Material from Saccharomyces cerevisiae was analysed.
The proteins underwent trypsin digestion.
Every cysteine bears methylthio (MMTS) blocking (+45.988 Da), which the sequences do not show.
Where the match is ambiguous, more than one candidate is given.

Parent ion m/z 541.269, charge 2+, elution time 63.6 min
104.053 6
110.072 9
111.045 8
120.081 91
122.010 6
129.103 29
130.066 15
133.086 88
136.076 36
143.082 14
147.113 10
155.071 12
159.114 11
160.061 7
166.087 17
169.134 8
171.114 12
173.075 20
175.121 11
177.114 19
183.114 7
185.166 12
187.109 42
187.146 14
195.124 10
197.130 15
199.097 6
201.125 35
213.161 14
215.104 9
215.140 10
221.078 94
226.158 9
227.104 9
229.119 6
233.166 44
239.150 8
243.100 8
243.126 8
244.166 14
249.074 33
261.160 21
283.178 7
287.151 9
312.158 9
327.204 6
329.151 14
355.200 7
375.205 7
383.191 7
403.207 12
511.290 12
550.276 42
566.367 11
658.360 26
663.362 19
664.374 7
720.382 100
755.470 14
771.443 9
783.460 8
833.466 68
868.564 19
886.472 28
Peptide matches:
1. CVLGLFNNR	0.99
Chemical formula: C46H76N14O12S2; Bond coverage: 6 of 8; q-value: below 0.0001; Protein: Autophagy-related protein 22 (ATG22, P25568); Measured neutral mass: 1080.523 Da
Identified fragments:
* 720.382 = y6+
* 221.078 = a2+
* 120.081 = F immonium
* 833.466 = y7+
* 550.276 = y4+
* 249.074 = b2+
* 663.362 = y5+
* 403.207 = y3+
* 175.121 = y1+
* 375.205 = LFN internal
* 122.010 = a1+